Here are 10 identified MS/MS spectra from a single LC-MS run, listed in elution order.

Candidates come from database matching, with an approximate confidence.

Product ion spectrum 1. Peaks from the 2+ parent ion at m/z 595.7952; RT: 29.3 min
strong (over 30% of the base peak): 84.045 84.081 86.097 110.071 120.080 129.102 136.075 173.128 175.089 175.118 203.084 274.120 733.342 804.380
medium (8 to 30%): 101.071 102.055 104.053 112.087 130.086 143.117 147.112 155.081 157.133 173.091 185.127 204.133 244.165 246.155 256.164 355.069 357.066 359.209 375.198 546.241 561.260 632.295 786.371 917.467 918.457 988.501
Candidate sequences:
- MAALATAADEAR	99%
Marked peaks: 86.097 = imm. L/I, 274.120 = b3, 804.380 = y8, 203.084 = b2, 733.342 = y7, 175.118 = y1, 175.089 = a2, 84.045 = imm. E-18, 632.295 = y6, 246.155 = y2, 375.198 = y3, 104.053 = imm. M, 102.055 = imm. E, 157.133 = internal-AL-28, 988.501 = y10, 917.467 = y9, 561.260 = y5, 185.127 = internal-AL, 256.164 = internal-AAL, 786.371 = y8-18, 112.087 = imm. R-17, 173.091 = internal-AT, 155.081 = internal-AT-18

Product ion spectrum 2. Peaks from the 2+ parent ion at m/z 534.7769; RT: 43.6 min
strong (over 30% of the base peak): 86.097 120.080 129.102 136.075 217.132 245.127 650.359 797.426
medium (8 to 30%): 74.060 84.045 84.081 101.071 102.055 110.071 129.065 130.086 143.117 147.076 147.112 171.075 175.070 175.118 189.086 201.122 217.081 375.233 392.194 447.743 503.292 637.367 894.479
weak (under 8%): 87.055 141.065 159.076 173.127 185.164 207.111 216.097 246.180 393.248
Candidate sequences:
- SSPFFQSIR	99%
Marked peaks: 86.097 = imm. L/I, 650.359 = y5, 217.132 = internal-PF-28, 797.426 = y6, 120.080 = imm. F, 245.127 = internal-PF, 894.479 = y7, 175.118 = y1, 147.076 = a2, 447.743 = y7^2, 503.292 = y4, 84.045 = imm. Q-17, 392.194 = internal-PFF, 201.122 = internal-SI, 175.070 = b2, 375.233 = y3, 101.071 = imm. Q, 173.127 = internal-SI-28, 216.097 = internal-QS

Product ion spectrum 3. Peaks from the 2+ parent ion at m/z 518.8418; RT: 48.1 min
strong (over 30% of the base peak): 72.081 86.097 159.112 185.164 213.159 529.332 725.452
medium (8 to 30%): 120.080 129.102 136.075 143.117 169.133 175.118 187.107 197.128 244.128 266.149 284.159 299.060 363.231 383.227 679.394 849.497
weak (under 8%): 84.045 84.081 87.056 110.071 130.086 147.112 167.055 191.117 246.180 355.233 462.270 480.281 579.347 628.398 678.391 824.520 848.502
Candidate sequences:
- VLVPVPSVVK	99%
Marked peaks: 213.159 = b2, 185.164 = a2, 529.332 = y5, 72.081 = imm. V, 86.097 = imm. L/I, 725.452 = y7, 159.112 = internal-SV-28, 169.133 = internal-VP-28, 197.128 = internal-VP, 284.159 = internal-VPS, 129.102 = y1-18, 383.227 = internal-VPSV, 363.231 = y7^2, 187.107 = internal-SV, 266.149 = internal-VPS-18, 824.520 = y8, 84.081 = imm. K-17, 147.112 = y1, 480.281 = internal-PVPSV, 246.180 = y2, 579.347 = internal-PVPSVV, 628.398 = y6, 130.086 = y1-17

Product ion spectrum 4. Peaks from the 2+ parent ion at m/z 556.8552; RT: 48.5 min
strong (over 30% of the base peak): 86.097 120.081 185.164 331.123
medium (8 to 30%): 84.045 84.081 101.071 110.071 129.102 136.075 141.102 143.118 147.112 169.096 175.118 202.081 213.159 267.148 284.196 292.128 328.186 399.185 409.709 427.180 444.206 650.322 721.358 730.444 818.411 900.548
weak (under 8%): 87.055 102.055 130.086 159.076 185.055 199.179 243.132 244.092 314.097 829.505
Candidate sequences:
- VLAVLNTVGVK	90%
Marked peaks: 86.097 = imm. L/I, 185.164 = a2, 129.102 = y1-18, 213.159 = b2, 84.081 = imm. K-17, 900.548 = y9, 730.444 = y7, 284.196 = b3, 147.112 = y1, 829.505 = y8, 130.086 = y1-17, 87.055 = imm. N

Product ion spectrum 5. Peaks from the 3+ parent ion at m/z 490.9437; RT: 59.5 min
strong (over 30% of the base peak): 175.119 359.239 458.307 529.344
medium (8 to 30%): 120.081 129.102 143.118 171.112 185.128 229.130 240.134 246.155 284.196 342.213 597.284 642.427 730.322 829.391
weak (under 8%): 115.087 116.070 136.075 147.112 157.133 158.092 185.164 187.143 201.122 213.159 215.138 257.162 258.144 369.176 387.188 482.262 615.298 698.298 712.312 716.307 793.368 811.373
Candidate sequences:
- EKEIDDVIAVLAR	99%
Marked peaks: 529.344 = y5, 458.307 = y4, 175.119 = y1, 359.239 = y3, 642.427 = y6, 730.322 = b6, 143.118 = internal-AV-28, 829.391 = b7, 240.134 = b2-18, 246.155 = y2, 229.130 = y2-17, 284.196 = internal-VIA, 342.213 = y3-17, 185.128 = internal-IA, 597.284 = b5-18, 171.112 = internal-AV, 158.092 = y1-17, 811.373 = b7-18, 712.312 = b6-18, 369.176 = b3-18, 157.133 = internal-IA-28, 258.144 = b2, 185.164 = internal-VI-28, 213.159 = internal-VI, 482.262 = b4-18, 387.188 = b3, 615.298 = b5

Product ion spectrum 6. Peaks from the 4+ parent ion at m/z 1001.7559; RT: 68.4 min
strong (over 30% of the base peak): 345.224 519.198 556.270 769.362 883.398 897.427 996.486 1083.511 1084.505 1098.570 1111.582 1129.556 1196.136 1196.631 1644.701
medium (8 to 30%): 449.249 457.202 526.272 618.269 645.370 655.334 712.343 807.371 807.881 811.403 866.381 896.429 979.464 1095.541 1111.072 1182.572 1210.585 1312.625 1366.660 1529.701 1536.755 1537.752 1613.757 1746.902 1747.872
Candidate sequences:
- GIPLWQHYADIAGNPIPHTLPVPC(cam)FNVINGGEHAGNK	90%
Marked peaks: 996.486 = y10, 883.398 = y9, 1196.631 = b22^2 13C, 769.362 = y8, 1196.136 = b22^2, 519.198 = internal-PC(cam)FN, 1129.556 = y21^2, 645.370 = internal-PHTLPV, 1746.902 = b16, 896.429 = y17-18^2, 1095.541 = y11, 1537.752 = b14 13C, 526.272 = y5, 1613.757 = y15, 866.381 = y9-17, 618.269 = internal-PC(cam)FNV, 1536.755 = b14, 712.343 = y7, 449.249 = internal-IPHT, 979.464 = y10-17, 807.371 = y15^2

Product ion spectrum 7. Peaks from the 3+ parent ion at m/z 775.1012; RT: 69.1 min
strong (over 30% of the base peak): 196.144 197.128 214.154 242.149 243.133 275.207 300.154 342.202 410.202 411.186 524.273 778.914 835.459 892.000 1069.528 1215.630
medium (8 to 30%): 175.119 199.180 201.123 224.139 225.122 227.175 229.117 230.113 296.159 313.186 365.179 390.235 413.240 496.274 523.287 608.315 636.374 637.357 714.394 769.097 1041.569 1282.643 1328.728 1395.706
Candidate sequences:
- QLADLIIEVLPTRLDQDDKK	99%
Marked peaks: 411.186 = b4-17, 214.154 = a2, 275.207 = y2, 835.459 = y14^2, 1215.630 = y10, 892.000 = y15^2, 300.154 = internal-LAD, 778.914 = y13^2, 410.202 = b4-18, 243.133 = internal-IE, 524.273 = b5-17, 342.202 = internal-DLI, 242.149 = b2, 224.139 = b2-18, 229.117 = internal-DL, 390.235 = y3, 1041.569 = y18^2, 201.123 = internal-DL-28, 769.097 = prec-18^3, 199.180 = internal-LI-28, 714.394 = y12^2, 296.159 = b3-17, 227.175 = internal-LI, 523.287 = b5-18, 608.315 = y10^2, 225.122 = b2-17, 637.357 = b6-17, 636.374 = b6-18, 413.240 = internal-LADL, 313.186 = b3

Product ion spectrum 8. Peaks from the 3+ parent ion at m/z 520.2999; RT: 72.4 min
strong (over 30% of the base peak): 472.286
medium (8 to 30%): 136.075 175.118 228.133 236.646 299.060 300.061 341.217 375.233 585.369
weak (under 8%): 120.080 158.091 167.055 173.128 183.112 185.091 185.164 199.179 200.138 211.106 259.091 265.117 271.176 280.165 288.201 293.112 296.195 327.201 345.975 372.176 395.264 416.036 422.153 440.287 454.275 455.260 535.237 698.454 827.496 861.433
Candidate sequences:
- LNLVYEELLPSIR	99%
Marked peaks: 472.286 = y4, 236.646 = y4^2, 228.133 = b2, 341.217 = b3, 175.118 = y1, 375.233 = y3, 585.369 = y5, 136.075 = imm. Y, 455.260 = y4-17, 422.153 = internal-YEE, 698.454 = y6, 293.112 = internal-YE, 185.091 = internal-PS, 454.275 = y4-18, 288.201 = y2, 440.287 = b4, 271.176 = y2-17, 327.201 = internal-NLV, 861.433 = b7, 827.496 = y7, 158.091 = y1-17, 372.176 = internal-EEL, 535.237 = internal-YEEL, 200.138 = a2, 211.106 = b2-17, 259.091 = internal-EE, 265.117 = internal-YE-28

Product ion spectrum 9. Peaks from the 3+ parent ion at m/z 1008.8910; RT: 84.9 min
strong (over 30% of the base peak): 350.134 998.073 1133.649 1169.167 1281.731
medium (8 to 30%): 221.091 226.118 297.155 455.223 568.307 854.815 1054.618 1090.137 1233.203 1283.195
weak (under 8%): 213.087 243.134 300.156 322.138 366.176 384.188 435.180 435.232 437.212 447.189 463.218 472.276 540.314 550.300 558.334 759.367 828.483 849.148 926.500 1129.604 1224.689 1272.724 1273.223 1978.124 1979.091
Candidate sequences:
- YGEIPQASAIPLEYLALLRPAAEGAAALR	90%
Marked peaks: 1281.731 = y25^2, 998.073 = y19^2, 350.134 = b3, 1169.167 = y23^2, 1133.649 = y22^2, 221.091 = b2, 226.118 = internal-PQ, 1054.618 = y20^2, 1090.137 = y21^2, 297.155 = internal-PQA, 455.223 = internal-PQASA, 568.307 = internal-PQASAI, 1233.203 = y24^2, 558.334 = y6, 300.156 = internal-GEI, 828.483 = y16^2, 1273.223 = y25-17^2, 322.138 = a3, 463.218 = b4, 926.500 = y10, 384.188 = internal-PQAS, 1978.124 = y19-17, 1272.724 = y25-18^2, 1224.689 = y24-17^2, 243.134 = internal-EI, 759.367 = b7

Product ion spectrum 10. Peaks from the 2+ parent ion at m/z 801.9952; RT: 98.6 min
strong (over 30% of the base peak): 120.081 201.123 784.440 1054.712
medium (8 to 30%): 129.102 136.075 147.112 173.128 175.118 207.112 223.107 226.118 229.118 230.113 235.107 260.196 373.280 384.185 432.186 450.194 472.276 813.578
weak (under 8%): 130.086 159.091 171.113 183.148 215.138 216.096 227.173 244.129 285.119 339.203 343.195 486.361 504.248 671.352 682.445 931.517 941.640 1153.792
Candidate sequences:
- FSNTVLQTLLILLK	99%
Marked peaks: 120.081 = imm. F, 201.123 = internal-TV, 1054.712 = y9, 207.112 = a2, 235.107 = b2, 432.186 = b4-18, 147.112 = y1, 129.102 = y1-18, 813.578 = y7, 373.280 = y3, 230.113 = internal-QT, 260.196 = y2, 173.128 = internal-TV-28, 450.194 = b4, 941.640 = y8, 216.096 = internal-NT, 215.138 = internal-TL, 486.361 = y4, 1153.792 = y10, 343.195 = internal-LQT, 227.173 = internal-LL, 130.086 = y1-17

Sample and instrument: This one is from Phaeodactylum tricornutum. Cells grown in Mf medium, then 3 days iron-deficient ± 1 µM Ga(III)-DFCH; sonication with digitonin, acetone precipitation, trypsin digestion, ZipTip desalting; nanoLC C18 50 cm, 2 h gradient, Q Exactive Plus, HCD Top20 DDA. Conditions of this sample: material: cells. Protease for the digest: trypsin. MS used: Q Exactive Plus.